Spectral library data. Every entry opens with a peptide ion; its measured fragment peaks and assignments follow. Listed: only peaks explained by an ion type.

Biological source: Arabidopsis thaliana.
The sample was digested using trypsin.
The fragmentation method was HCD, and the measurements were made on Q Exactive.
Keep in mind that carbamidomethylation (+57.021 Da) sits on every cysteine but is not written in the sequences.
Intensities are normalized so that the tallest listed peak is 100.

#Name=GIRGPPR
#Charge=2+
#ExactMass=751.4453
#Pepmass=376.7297
#Product m/z	relative abundance	label
565.321	52	y5-NH3
481.285	13	b5
426.244	78	y4
384.235	26	b4
369.226	19	y3
368.211	14	prec-NH3^2+
327.210	18	b3
283.162	15	y5-NH3^2+
255.144	12	y2-NH3
241.148	29	b5^2+
175.119	45	y1
171.112	14	b2
158.092	10	y1-NH3
143.118	100	a2
Confidence: strong

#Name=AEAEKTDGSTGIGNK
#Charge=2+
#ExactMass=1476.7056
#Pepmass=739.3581
#Product m/z	relative abundance	label
949.457	47	y10
848.404	12	y9
733.384	20	y8
630.318	11	b6
594.801	12	y12-H2O^2+
539.283	13	y11^2+
318.177	46	y3
272.125	39	b3
201.087	76	b2
173.092	33	a2
147.112	16	y1
129.102	100	y1-H2O
Confidence: very strong

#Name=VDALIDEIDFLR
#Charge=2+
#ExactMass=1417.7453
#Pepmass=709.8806
#Product m/z	relative abundance	label
1133.624	11	y9
1020.536	66	y8
907.450	97	y7
792.426	19	y6
663.383	12	y5
435.274	42	y3
300.156	15	int. DAL
286.140	100	b3
215.103	100	b2
187.108	10	a2
175.118	50	y1
120.080	33	imm. F
Confidence: very strong